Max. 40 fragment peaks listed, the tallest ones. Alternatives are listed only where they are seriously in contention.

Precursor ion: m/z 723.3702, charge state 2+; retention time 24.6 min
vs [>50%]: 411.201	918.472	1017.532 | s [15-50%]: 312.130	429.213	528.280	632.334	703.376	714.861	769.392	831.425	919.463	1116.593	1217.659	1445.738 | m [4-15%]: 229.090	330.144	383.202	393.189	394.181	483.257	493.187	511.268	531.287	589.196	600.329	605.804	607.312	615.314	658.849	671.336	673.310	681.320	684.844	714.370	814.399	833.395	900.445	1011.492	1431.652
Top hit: NNTVVSQATNLER
Confidence: 99%
Next best: none found
PTMs: none
Precursor mass error: -0.8 ppm
Species: Flavobacterium johnsoniae
Annotated peaks:
m/z 229.090: b2
m/z 312.130: b3-18
m/z 330.144: b3
m/z 411.201: b4-18
m/z 429.213: b4
m/z 528.280: b5
m/z 531.287: y4
m/z 600.329: y11-18(2+)
m/z 615.314: b6
m/z 632.334: y5
m/z 703.376: y6
m/z 714.370: precursor-18(2+)
m/z 714.861: precursor-17(2+)
m/z 814.399: b8
m/z 831.425: y7
m/z 900.445: y8-18
m/z 918.472: y8
m/z 1011.492: b10-18
m/z 1017.532: y9
m/z 1116.593: y10
m/z 1217.659: y11
m/z 1445.738: precursor

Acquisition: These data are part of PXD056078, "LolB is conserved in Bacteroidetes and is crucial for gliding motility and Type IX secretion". The sample under study is from Flavobacterium johnsoniae. The peptides result from digestion with trypsin. Instrument for these spectra: timsTOF Pro.